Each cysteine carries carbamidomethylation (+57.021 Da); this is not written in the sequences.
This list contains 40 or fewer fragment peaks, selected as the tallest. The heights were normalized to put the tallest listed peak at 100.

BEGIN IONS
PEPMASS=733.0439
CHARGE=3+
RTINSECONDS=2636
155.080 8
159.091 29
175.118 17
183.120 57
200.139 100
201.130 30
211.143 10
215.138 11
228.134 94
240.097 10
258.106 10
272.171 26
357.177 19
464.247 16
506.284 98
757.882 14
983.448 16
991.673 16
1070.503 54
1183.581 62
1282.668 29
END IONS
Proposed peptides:
1) NLEQVVTMVLSSFQDPHPR 0.99
Modified residues: none; Formula: C96H153N27O30S; Error: +4.6 ppm; Intensity explained: 69%; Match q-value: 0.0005; Residues whose order the peaks leave open: N1-L2, Q4-V6, T7-V9, S11-D15, P16-H17
Peak identities: a2 200.139; y4 506.284; b2 228.134; y10 1183.581; y9 1070.503; y2 272.171; b3 357.177; y1 175.118; y13++ 757.882; int(EQ-H2O) 240.097; int(EQ) 258.106

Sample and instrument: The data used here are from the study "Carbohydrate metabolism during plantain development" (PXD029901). This one is from Musa AAB Group. Sample details: material: fruit pulp; extract: phenol extraction, ammonium acetate precipitation, tryptic digest. Protease for the digest: trypsin. Instrument used: Q Exactive.